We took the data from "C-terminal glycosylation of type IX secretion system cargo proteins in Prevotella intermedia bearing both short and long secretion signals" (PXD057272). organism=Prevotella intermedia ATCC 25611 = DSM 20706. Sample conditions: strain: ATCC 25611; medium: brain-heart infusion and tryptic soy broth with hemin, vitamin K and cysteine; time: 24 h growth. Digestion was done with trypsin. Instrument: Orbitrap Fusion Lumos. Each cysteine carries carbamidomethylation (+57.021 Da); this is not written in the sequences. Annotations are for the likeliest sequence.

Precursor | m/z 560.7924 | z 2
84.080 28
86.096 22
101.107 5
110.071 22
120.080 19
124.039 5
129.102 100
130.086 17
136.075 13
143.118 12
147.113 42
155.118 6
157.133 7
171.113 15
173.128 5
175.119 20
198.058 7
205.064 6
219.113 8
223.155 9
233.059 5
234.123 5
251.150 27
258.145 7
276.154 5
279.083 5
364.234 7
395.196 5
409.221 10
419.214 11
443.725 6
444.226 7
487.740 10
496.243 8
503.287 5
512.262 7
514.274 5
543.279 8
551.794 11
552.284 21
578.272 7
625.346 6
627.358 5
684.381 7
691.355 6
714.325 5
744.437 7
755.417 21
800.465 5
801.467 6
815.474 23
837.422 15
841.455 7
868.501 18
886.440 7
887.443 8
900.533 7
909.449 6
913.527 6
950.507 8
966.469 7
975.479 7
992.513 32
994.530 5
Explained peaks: y1-H2O 129.102, y1 147.113, imm. K-NH3 84.080, imm. L/I 86.096, imm. H 110.071, parent-NH3^2 552.284, imm. F 120.080, y1-NH3 130.086, b1 171.113, imm. Y 136.075, a1 143.118, parent-H2O^2 551.794, b8^2 487.740, y4 496.243, b4 512.262, y2-H2O 258.145, b5 625.346, y2 276.154, imm. K 101.107
Proposed sequence: [+42.0106]-KGFHLGYEK (confidence 55%) or K[+42.0106]GFHLGYEK (confidence 30%)
Same sequence; the site is what is uncertain.